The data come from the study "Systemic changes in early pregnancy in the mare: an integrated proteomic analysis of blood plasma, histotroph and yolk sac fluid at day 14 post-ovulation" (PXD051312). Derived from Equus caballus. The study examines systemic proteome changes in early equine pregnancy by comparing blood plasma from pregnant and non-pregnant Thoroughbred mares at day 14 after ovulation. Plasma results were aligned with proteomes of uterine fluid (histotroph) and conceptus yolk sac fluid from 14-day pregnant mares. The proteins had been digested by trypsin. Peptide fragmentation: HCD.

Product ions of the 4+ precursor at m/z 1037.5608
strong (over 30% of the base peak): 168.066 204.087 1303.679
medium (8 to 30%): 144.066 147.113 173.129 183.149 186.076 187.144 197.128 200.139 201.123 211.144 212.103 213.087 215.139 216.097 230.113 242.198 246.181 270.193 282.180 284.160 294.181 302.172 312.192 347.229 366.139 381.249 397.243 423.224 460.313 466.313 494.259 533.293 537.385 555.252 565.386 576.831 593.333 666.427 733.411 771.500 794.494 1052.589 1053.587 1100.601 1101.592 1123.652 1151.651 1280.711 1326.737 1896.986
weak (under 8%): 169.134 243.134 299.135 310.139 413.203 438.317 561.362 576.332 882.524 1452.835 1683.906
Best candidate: RIPVVTQGSNVQSLTQDDGVAKLSINTPNSQQPLTITVK
Probability correct: 0.90
Modifications: none | Theoretical neutral mass: 4146.2284 Da | Intensity explained: 36% | Cleavages seen: 13 of 38 | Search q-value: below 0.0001 | Protein match: Complement C3 (C3, A0A9L0RG95) | Precursor neutral mass: 4146.214 Da
Fragment annotation: 771.500 y(7), 284.160 internal SLT-H2O, 565.386 b(5), 347.229 y(3), 147.113 y(1), 466.313 b(4), 1052.589 b(10), 302.172 internal SLT, 1123.652 a(11), 270.193 b(2), 794.494 b(7), 397.243 internal PVVT, 537.385 a(5), 555.252 internal PNSQQ, 1151.651 b(11), 312.192 internal PLT, 666.427 b(6), 294.181 internal PLT-H2O, 246.181 y(2), 242.198 a(2), 576.831 b(11)^2 13C, 460.313 y(4), 438.317 a(4), 882.524 y(8)-NH3, 299.135 internal PNS, 561.362 y(5), 576.332 b(11)^2